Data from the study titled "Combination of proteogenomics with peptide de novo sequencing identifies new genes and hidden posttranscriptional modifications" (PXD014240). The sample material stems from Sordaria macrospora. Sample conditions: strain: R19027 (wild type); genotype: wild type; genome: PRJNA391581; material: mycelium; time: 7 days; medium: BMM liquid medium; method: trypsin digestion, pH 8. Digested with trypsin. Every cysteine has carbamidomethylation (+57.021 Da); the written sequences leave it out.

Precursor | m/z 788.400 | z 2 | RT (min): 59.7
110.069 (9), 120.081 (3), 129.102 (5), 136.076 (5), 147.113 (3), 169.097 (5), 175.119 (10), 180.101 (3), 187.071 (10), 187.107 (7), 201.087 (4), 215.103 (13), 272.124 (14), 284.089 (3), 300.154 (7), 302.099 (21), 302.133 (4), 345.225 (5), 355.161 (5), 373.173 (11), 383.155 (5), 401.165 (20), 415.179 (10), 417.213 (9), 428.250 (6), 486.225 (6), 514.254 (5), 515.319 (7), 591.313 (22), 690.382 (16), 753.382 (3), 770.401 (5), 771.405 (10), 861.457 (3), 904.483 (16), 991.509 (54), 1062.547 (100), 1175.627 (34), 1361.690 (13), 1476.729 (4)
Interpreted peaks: y1 (147.113), y4 (428.250), y5 (591.313), y6 (690.382), y8 (904.483), y9 (991.509), y10 (1062.547), y11 (1175.627), y13 (1361.690), y14 (1476.729), b2 (215.103), b3 (272.124), b4 (401.165), b5 (514.254), y1-H2O (129.102), b4-H2O (383.155), a2 (187.107), a4 (373.173), int. GE (187.071), int. DGE-H2O (284.089), int. GEI (300.154), int. DGE (302.099), int. SDV (302.133), int. DGEI (415.179), imm Y (136.076)
Best match: VDGEIASDVVYN[Ammonia-loss]AIK (70%)
Observed mass: 1574.785 Da